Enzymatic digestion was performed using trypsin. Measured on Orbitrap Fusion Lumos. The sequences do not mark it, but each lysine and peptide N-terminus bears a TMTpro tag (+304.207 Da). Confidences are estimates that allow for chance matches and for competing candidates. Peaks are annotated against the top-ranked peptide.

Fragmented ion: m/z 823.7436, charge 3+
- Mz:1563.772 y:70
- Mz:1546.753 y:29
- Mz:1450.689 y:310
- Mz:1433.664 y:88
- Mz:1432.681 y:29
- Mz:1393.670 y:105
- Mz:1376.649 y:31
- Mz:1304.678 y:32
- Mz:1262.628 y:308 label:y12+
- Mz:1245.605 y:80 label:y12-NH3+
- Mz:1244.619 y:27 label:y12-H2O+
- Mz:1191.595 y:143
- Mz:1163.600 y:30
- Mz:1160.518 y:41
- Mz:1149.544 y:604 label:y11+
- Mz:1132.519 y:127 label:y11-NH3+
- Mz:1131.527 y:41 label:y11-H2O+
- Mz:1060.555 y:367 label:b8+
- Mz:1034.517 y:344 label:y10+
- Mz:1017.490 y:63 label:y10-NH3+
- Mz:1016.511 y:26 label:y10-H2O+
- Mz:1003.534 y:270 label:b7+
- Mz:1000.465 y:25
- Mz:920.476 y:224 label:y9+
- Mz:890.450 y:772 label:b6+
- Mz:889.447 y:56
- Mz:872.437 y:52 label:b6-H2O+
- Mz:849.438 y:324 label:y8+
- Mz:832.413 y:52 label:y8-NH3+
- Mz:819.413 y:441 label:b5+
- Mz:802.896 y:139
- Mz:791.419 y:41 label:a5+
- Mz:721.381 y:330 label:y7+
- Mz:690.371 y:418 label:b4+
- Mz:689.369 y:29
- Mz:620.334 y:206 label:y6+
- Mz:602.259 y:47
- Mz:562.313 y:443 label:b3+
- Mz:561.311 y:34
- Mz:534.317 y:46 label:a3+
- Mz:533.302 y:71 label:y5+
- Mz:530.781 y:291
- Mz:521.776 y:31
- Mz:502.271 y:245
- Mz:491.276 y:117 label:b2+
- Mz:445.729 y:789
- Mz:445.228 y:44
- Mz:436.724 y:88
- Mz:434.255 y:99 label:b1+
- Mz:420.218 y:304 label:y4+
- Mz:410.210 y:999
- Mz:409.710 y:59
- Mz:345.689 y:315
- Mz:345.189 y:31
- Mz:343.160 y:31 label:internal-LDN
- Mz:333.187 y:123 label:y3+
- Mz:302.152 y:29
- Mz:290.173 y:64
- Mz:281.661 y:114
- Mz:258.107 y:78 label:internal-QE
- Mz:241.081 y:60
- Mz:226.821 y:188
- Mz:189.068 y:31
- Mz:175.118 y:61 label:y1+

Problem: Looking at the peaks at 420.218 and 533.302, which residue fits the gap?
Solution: Delta = 113.084; match: leucine or isoleucine (L/I) (residue mass 113.084).

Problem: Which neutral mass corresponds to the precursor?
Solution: Neutral mass: 2468.209 Da; formula: (m/z − 1.00728) × 3.

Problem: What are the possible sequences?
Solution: EGAQEALGM[Oxidation]LDNAQTSISGTR
Probability correct: 99%

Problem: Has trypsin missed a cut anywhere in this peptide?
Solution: Zero missed sites.

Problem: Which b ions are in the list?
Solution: b1, b2, b3, b4, b5, b6, b7 and b8.

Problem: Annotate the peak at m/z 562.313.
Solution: The ion observed at m/z 562.313 is b3+. It represents the first 3 residues (EGA), charge 1+.

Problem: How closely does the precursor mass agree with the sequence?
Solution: Computed m/z 823.7452, giving -1.9 ppm error.